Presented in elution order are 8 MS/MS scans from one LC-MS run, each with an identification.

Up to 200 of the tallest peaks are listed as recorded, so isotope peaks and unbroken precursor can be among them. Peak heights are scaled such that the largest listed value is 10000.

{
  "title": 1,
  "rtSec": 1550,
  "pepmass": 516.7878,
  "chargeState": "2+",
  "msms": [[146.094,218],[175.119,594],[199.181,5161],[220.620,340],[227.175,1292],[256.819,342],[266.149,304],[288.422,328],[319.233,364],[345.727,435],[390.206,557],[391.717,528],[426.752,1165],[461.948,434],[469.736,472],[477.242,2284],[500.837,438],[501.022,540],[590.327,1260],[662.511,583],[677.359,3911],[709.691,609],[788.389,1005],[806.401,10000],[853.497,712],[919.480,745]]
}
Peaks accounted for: y1 (175.119), y3 (390.206), y4 (477.242), y5 (590.327), y6 (677.359), y7 (806.401), y8 (919.480), b2 (227.175), y7-18 (788.389), a2 (199.181)
Possible identities:
1) LIESISQSR (prob. 0.99)
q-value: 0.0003
Measured neutral mass: 1031.561 Da
Residues the ladder does not order: Q7-S8

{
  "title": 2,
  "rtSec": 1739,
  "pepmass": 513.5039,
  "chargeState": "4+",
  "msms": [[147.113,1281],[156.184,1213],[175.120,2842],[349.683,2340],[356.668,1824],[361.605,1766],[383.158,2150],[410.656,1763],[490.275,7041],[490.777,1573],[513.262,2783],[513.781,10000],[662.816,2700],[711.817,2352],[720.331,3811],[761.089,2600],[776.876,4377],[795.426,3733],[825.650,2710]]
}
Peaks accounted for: y1 (175.120), y8^2 (490.275), y11^2 (662.816), y12^2 (720.331), y13^2 (776.876), y8^2 M+1 (490.777)
Possible identities:
1) LQQQLDDDDHLTPAERR with an M+1 precursor (prob. 0.90)
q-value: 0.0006
Measured neutral mass: 2049.986 Da (M+1 peak)
Residues the ladder does not order: L1-Q4, H10-R16

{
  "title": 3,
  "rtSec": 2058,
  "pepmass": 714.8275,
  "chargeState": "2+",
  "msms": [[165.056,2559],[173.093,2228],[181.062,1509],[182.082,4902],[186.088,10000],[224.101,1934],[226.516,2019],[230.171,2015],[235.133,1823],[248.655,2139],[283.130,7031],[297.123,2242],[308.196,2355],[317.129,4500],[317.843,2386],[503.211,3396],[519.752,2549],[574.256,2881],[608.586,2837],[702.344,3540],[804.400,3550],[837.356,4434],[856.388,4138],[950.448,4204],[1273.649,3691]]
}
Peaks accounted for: y1 (182.082), y2 (283.130), b2 (186.088), b3 (317.129), internal-PFEEA (574.256)
Possible identities:
1) GQMQKPFEEATY (prob. 0.85)
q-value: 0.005
From protein: Peptidyl-prolyl cis-trans isomerase Pin1 (PIN1, Q9SL42)
Measured neutral mass: 1427.640 Da
Residues the ladder does not order: G1-Q2, Q4-A10

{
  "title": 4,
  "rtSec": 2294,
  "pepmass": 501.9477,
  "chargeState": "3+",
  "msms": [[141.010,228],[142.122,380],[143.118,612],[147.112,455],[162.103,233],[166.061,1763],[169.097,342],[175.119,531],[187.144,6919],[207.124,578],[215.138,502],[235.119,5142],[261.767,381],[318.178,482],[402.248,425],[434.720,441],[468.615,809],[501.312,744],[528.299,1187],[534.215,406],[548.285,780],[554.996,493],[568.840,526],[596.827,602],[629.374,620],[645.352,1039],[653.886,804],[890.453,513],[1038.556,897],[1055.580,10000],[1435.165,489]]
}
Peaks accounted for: y1 (175.119), y3 (402.248), y5 (629.374), y9 (1055.580), y9^2 (528.299), y10^2 (596.827), y11^2 (645.352), b2 (215.138), y9-17 (1038.556), a2 (187.144), internal-PH-28 (207.124), internal-PH (235.119)
Possible identities:
1) TIPHPSLEQVNIR (prob. 0.99)
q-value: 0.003
Measured neutral mass: 1502.821 Da
Residues the ladder does not order: T1-I2, P5-E8, Q9-V10, N11-I12

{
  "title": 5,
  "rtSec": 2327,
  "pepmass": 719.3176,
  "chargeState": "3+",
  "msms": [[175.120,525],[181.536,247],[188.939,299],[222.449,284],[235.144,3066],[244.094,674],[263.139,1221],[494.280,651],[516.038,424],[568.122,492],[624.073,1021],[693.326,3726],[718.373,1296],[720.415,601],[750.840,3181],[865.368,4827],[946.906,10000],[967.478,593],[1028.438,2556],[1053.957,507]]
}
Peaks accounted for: y1 (175.120), y3 (494.280), y11^2 (693.326), y12^2 (750.840), y14^2 (865.368), y15^2 (946.906), y16^2 (1028.438), b2 (263.139), a2 (235.144), internal-EN (244.094)
Possible identities:
1) VYYNDDGFELSENDYRR with an M+1 precursor (prob. 0.90)
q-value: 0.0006
Measured neutral mass: 2154.931 Da (M+1 peak)
Residues the ladder does not order: N4-D5, G7-D14, Y15-R16

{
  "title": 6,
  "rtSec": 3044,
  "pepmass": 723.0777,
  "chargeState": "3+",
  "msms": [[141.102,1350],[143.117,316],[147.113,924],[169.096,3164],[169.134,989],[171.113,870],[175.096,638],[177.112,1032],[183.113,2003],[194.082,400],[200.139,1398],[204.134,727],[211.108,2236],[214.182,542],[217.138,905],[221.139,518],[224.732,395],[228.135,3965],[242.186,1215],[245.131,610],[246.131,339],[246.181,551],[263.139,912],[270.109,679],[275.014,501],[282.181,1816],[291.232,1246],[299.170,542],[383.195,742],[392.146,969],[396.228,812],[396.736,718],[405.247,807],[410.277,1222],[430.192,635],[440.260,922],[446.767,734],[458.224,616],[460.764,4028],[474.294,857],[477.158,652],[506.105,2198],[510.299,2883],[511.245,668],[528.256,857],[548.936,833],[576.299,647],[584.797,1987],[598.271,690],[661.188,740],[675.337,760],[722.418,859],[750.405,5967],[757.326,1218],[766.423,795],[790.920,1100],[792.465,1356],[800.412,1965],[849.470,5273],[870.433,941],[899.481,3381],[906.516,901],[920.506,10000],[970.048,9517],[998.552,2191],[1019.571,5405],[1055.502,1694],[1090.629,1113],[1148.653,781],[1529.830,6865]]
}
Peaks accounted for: y1 (147.113), y2 (246.181), y4 (474.294), y6 (750.405), y7 (849.470), y8 (920.506), y8^2 (460.764), y14 (1529.830), y18^2 (970.048), b2 (228.135), b4 (396.228), b9 (906.516), b10 (1019.571), b10^2 (510.299), b2-17 (211.108), a2 (200.139), internal-PA-28 (141.102), internal-VA-28 (143.117), internal-PA (169.096), internal-VA (171.113), internal-LK (242.186), internal-PGD (270.109), internal-PAL (282.181), internal-QVA (299.170), internal-PGDI (383.195), internal-FED (392.146), internal-PALK (410.277)
Possible identities:
1) LNPALKPGDIQVAVFEDIVK with an M+1 precursor (prob. 0.99)
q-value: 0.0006
From protein: Protein TIC 22-like, chloroplastic (TIC22L, F4J469)
Measured neutral mass: 2166.211 Da (M+1 peak)
Residues the ladder does not order: L1-N2, P3-A4, L5-K6, P7-D9, Q11-V12, F15-E16, D17-I18

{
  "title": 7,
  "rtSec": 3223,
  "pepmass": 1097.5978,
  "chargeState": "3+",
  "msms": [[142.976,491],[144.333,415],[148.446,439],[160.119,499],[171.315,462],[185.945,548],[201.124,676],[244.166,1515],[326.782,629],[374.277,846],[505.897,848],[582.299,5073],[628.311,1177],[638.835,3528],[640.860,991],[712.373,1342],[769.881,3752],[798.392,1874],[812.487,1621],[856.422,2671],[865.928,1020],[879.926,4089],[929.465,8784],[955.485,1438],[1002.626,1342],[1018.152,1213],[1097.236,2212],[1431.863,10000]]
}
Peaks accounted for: y2 (244.166), y7 (812.487), y13 (1431.863), b5 (628.311), b7 (856.422), b8 (955.485), b10^2 (582.299), b11^2 (638.835), b12^2 (712.373), b13^2 (769.881), b14^2 (798.392), b15^2 (879.926), b16^2 (929.465)
Possible identities:
1) LRENDLDVHALFN(deam)GYVPNPVLVIIDVQPK with an M+2 precursor (prob. 0.90)
Measured neutral mass: 3289.772 Da (M+2 peak)
Residues the ladder does not order: L1-D5, L6-D7, H9-A10, P17-V22, I23-Q27, P28-K29

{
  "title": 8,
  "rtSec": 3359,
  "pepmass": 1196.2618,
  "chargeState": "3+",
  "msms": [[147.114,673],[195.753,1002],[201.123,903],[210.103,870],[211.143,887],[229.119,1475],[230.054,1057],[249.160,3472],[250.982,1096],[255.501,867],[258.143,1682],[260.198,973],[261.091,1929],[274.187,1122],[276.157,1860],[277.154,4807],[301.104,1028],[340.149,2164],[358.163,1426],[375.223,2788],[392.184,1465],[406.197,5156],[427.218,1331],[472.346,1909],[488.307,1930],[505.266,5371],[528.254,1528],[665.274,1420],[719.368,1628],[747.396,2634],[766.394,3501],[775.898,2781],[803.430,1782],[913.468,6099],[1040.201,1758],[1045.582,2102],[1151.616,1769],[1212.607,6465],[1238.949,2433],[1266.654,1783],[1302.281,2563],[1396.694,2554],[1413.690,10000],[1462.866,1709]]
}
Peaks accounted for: y1 (147.114), y2 (276.157), y3 (375.223), y4 (488.307), y6 (766.394), y7 (913.468), y10 (1212.607), y12 (1413.690), b2 (277.154), b3 (406.197), b4 (505.266), b6 (747.396), y2-18 (258.143), a2 (249.160), internal-EV-28 (201.123), internal-EV (229.119), internal-ME (261.091), internal-YEV (392.184), internal-PTDI (427.218)
Possible identities:
1) LYEVIETPTDIYLVMEYVNSGELFDYIVEK with an M+2 precursor (prob. 0.90)
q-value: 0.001
Measured neutral mass: 3585.764 Da (M+2 peak)
Residues the ladder does not order: L1-Y2, I5-E6, T7-V18, N19-S20, G21-L23, D25-Y26

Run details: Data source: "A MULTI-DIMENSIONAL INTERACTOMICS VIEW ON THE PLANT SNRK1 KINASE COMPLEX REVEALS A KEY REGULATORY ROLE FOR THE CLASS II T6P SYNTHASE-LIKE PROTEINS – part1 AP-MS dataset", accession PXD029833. The sample derives from Arabidopsis thaliana. The protease here was trypsin.